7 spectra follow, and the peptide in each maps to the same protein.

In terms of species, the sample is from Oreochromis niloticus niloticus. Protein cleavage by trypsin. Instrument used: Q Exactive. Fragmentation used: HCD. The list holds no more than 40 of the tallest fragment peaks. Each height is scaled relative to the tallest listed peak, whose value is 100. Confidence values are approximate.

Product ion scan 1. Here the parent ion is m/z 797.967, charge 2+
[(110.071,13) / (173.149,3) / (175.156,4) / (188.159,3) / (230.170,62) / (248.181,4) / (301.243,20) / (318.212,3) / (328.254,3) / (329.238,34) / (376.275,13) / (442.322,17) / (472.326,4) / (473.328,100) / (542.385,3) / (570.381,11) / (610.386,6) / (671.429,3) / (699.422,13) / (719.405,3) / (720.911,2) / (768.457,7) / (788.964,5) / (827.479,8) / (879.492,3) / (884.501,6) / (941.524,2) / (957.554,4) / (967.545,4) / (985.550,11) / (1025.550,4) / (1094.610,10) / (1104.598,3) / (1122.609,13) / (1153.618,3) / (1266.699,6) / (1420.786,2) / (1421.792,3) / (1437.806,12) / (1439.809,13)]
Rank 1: [TMT6plex]-VLQEQGTHPK[TMT6plex] [confident]
Fragment annotation: [(110.071, "H immonium"), (230.170, "whole tag"), (301.243, "a1"), (329.238, "b1"), (376.275, "y1"), (442.322, "b2"), (473.328, "y2"), (542.385, "a3"), (570.381, "b3"), (610.386, "y3"), (671.429, "a4"), (699.422, "b4"), (768.457, "y5"), (788.964, "precursor-H2O 2+"), (827.479, "b5"), (879.492, "y6-NH3"), (884.501, "b6"), (957.554, "a7"), (967.545, "b7-H2O"), (985.550, "b7"), (1025.550, "y7"), (1094.610, "a8"), (1104.598, "b8-H2O"), (1122.609, "b8"), (1153.618, "y8"), (1266.699, "y9")]

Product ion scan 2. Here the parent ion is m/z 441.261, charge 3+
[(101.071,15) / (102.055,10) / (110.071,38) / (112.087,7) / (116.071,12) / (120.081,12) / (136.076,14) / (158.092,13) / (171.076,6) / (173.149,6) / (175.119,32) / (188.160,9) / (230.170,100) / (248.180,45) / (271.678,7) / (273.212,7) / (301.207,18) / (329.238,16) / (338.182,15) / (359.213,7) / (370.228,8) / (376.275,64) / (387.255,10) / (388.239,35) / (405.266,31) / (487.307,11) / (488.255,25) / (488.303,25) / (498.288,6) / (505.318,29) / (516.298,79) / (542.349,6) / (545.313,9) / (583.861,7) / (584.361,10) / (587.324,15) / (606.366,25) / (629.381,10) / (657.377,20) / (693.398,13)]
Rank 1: [TMT6plex]-ASQLSTEK[TMT6plex] [confident]
Fragment annotation: [(101.071, "Q immonium"), (102.055, "E immonium"), (230.170, "whole tag"), (273.212, "a1"), (301.207, "b1"), (370.228, "b2-H2O"), (376.275, "y1"), (388.239, "b2"), (487.307, "y2-H2O"), (488.303, "a3"), (498.288, "b3-H2O"), (505.318, "y2"), (516.298, "b3"), (606.366, "y3"), (629.381, "b4"), (693.398, "y4")]

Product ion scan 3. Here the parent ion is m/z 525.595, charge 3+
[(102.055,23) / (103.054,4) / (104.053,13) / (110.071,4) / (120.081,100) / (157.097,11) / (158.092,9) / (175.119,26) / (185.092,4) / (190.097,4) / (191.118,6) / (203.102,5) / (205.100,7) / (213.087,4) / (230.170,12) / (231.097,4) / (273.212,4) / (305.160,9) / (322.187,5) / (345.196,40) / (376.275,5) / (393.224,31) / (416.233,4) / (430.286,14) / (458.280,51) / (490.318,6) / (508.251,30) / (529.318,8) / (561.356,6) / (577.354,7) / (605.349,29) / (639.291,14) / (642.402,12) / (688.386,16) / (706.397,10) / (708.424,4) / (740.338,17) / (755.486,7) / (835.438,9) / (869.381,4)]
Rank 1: [TMT6plex]-DLFTETMDAFR [confident]
Fragment annotation: [(102.055, "E immonium"), (104.053, "M immonium"), (120.081, "F immonium"), (158.092, "y1-NH3"), (175.119, "y1"), (203.102, "internal TE-CO"), (213.087, "internal TE-H2O"), (230.170, "whole tag"), (231.097, "internal TE"), (305.160, "y2-NH3"), (322.187, "y2"), (345.196, "b1"), (393.224, "y3"), (430.286, "a2"), (458.280, "b2"), (508.251, "y4"), (577.354, "a3"), (605.349, "b3"), (639.291, "y5"), (688.386, "b4-H2O"), (706.397, "b4"), (740.338, "y6"), (835.438, "b5"), (869.381, "y7")]

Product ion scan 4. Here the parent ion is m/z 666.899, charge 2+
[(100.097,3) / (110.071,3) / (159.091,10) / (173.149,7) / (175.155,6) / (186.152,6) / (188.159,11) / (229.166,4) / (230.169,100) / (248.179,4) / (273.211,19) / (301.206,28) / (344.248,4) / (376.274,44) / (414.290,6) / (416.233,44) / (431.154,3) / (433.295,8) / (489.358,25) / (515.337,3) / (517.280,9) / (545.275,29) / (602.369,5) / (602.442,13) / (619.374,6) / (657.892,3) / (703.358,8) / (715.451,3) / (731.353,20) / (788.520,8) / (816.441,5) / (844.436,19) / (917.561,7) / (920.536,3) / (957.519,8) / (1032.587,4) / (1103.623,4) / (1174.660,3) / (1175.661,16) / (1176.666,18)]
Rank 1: [TMT6plex]-ADEWLLK[TMT6plex] [confident]
Fragment annotation: [(159.091, "W immonium"), (230.169, "whole tag"), (273.211, "a1"), (301.206, "b1"), (376.274, "y1"), (416.233, "b2"), (431.154, "internal DEW"), (489.358, "y2"), (517.280, "a3"), (545.275, "b3"), (602.442, "y3"), (657.892, "precursor-H2O 2+"), (703.358, "a4"), (731.353, "b4"), (788.520, "y4"), (816.441, "a5"), (844.436, "b5"), (917.561, "y5"), (957.519, "b6"), (1032.587, "y6")]

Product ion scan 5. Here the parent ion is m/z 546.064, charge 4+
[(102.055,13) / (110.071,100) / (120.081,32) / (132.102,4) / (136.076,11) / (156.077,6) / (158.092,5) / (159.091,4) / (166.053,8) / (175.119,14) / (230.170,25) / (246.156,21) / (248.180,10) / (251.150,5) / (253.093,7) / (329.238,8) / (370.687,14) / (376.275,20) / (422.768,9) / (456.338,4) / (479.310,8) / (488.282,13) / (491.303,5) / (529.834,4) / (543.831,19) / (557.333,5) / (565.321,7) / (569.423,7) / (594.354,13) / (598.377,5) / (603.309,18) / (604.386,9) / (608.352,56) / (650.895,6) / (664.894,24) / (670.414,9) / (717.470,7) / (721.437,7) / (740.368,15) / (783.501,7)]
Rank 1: [TMT6plex]-K[TMT6plex]QELEEILHDLEAR [confident]
Fragment annotation: [(102.055, "E immonium"), (110.071, "H immonium"), (158.092, "y1-NH3"), (175.119, "y1"), (230.170, "whole tag"), (246.156, "y2"), (251.150, "internal LH"), (253.093, "internal HD"), (370.687, "y6 2+"), (422.768, "b3 2+"), (479.310, "b4 2+"), (488.282, "y4"), (543.831, "b5 2+"), (565.321, "b10 3+"), (603.309, "y5"), (608.352, "b6 2+"), (664.894, "b7 2+"), (721.437, "b8 2+"), (740.368, "y6")]

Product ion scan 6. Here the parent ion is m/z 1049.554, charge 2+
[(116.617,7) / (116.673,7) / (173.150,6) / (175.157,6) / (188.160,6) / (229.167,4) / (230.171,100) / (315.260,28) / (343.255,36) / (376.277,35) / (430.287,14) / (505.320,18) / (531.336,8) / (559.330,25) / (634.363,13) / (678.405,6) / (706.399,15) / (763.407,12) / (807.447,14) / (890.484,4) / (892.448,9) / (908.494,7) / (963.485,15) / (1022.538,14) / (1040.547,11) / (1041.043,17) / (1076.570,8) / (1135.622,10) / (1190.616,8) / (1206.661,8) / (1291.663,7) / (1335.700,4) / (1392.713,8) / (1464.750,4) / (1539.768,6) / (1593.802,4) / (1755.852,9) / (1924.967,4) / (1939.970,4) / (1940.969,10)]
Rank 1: [TMT6plex]-ISEFTTNLAEEEEK[TMT6plex] [confident]
Fragment annotation: [(230.171, "whole tag"), (315.260, "a1"), (343.255, "b1"), (376.277, "y1"), (430.287, "b2"), (505.320, "y2"), (531.336, "a3"), (559.330, "b3"), (634.363, "y3"), (678.405, "a4"), (706.399, "b4"), (763.407, "y4"), (807.447, "b5"), (890.484, "b6-H2O"), (892.448, "y5"), (908.494, "b6"), (963.485, "y6"), (1022.538, "b7"), (1040.547, "precursor-H2O 2+"), (1041.043, "precursor-NH3 2+"), (1076.570, "y7"), (1135.622, "b8"), (1190.616, "y8"), (1206.661, "b9"), (1291.663, "y9"), (1335.700, "b10"), (1392.713, "y10"), (1464.750, "b11"), (1539.768, "y11"), (1593.802, "b12"), (1755.852, "y13")]

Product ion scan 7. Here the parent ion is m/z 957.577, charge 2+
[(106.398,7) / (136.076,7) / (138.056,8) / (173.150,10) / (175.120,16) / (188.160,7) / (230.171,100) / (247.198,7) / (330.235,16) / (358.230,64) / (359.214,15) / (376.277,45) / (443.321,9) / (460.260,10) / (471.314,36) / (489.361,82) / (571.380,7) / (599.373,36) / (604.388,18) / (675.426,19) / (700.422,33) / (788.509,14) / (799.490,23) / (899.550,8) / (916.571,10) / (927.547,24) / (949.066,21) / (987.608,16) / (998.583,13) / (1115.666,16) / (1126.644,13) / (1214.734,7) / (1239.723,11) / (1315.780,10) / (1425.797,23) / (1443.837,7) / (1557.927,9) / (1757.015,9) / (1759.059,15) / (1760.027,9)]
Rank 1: [TMT6plex]-QLQTVQAQLADLK[TMT6plex] [confident]
Fragment annotation: [(230.171, "whole tag"), (330.235, "a1"), (358.230, "b1"), (376.277, "y1"), (443.321, "a2"), (471.314, "b2"), (489.361, "y2"), (571.380, "a3"), (599.373, "b3"), (604.388, "y3"), (675.426, "y4"), (700.422, "b4"), (788.509, "y5"), (799.490, "b5"), (899.550, "y6-NH3"), (916.571, "y6"), (927.547, "b6"), (949.066, "precursor-NH3 2+"), (987.608, "y7"), (998.583, "b7"), (1115.666, "y8"), (1126.644, "b8"), (1214.734, "y9"), (1239.723, "b9"), (1315.780, "y10"), (1425.797, "b11"), (1443.837, "y11")]

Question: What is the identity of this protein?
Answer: Myosin-9 (MYH9, A0A669EBV6).